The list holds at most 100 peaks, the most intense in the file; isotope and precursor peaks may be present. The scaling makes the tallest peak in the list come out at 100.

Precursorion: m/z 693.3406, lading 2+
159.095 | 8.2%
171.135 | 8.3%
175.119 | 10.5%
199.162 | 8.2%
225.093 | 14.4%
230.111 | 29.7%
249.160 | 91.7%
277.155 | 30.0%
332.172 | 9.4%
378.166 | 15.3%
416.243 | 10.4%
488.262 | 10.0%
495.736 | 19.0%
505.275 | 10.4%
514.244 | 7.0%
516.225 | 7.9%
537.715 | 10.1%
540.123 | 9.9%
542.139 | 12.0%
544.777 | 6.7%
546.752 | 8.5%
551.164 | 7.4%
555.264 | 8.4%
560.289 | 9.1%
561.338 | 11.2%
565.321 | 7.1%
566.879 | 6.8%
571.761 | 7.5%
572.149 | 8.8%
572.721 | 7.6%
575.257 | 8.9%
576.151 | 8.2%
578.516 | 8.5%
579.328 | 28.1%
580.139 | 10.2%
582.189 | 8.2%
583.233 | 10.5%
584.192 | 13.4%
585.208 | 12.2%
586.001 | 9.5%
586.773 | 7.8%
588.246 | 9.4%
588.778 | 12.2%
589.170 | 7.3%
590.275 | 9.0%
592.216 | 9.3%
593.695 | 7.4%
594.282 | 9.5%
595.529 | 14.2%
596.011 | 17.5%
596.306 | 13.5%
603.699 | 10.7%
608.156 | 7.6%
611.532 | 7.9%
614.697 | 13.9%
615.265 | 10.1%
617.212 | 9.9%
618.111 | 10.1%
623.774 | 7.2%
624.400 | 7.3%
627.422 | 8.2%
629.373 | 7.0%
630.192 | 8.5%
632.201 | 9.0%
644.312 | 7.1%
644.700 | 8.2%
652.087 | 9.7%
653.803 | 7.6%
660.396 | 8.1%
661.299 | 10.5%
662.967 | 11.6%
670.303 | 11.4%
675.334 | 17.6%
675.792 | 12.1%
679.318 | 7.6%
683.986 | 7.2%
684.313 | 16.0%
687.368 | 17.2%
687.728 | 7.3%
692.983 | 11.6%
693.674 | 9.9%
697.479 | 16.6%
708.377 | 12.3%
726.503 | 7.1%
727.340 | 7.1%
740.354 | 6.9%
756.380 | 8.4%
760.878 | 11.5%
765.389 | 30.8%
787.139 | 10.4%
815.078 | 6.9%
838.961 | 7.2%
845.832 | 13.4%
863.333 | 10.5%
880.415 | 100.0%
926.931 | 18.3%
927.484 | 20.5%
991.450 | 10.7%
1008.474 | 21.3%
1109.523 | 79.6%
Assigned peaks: 175.12: y1 +R, 579.33: y4 +YQL, 765.39: y6 +GE, 880.42: y7 +N(deam), 1008.47: y8 +Q, 1109.52: y9 +T, 555.26: y9++, 277.16: b2 +YI, 991.45: y8-NH3, 495.74: y8-H2O++, 546.75: y9-NH3++, 249.16: a2
Peptide: YITQN(deam)GEYQLR (99%)
Modified residues: deamidation on N5
Chemical formula: C61H92N16O21
Calculated mass: 1384.6623 Da
Error: +3.1 ppm
Intensity explained: 33%
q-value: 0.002
Organism: Toxoplasma gondii

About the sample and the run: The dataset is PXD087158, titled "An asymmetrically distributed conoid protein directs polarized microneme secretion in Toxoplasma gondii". The sample was obtained from Toxoplasma gondii ME49. Sample conditions: extract: streptavidin enrichment of biotinylated proteins, in-gel tryptic digest. Enzymatic digestion was performed using trypsin.